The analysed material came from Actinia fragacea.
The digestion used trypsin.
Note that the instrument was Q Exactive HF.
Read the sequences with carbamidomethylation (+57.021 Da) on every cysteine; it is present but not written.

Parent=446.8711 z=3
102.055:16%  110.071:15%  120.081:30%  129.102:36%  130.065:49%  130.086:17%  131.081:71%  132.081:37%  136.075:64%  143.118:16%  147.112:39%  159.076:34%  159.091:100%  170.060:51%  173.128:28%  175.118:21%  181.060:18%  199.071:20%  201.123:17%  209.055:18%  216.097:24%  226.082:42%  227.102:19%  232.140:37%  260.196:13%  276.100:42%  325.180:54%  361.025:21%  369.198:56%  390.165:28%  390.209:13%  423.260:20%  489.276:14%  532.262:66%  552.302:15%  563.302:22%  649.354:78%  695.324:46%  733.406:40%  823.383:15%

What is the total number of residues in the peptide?
It contains 10 residues.

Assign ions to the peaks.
{"immonium H": 110.071, "immonium Y": 136.075, "immonium W": 159.091, "y1": 175.118, "y2": 232.140, "y3": 369.198, "y4": 532.262, "y5": 695.324, "y6": 823.383}

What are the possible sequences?
WTNNQYYHGR [confident]